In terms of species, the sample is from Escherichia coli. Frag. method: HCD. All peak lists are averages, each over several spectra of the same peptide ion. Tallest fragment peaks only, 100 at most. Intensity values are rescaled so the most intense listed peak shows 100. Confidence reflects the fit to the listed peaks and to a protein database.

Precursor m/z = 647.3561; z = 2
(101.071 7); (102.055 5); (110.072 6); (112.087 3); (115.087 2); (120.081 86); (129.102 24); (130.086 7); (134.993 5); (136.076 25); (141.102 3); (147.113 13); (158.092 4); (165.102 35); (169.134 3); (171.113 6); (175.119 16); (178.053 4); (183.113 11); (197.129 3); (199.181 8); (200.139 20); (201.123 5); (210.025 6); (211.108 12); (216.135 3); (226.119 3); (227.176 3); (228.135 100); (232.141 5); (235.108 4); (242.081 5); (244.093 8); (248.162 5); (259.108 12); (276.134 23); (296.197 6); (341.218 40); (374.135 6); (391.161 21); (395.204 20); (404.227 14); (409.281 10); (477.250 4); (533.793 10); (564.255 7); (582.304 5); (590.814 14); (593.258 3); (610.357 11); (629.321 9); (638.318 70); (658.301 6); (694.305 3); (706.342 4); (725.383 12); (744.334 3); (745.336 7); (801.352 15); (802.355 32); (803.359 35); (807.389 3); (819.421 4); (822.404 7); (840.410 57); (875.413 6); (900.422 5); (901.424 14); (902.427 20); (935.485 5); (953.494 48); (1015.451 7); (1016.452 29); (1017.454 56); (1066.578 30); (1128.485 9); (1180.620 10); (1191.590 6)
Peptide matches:
1) INLIDDSKFTK - 99%
Peak identities:
m/z 120.081: Imm-F
m/z 129.102: y1-18
m/z 130.086: y1-17
m/z 147.113: y1
m/z 199.181: internal-LI-28
m/z 200.139: a2
m/z 211.108: b2-17
m/z 216.135: internal-SK
m/z 227.176: internal-LI
m/z 228.135: b2
m/z 248.162: y2
m/z 341.218: b3
m/z 477.250: y8^2
m/z 533.793: y9^2
m/z 582.304: y10-17^2
m/z 590.814: y10^2
m/z 610.357: y5
m/z 725.383: y6
m/z 822.404: y7-18
m/z 840.410: y7
m/z 935.485: y8-18
m/z 953.494: y8
m/z 1066.578: y9
m/z 1180.620: y10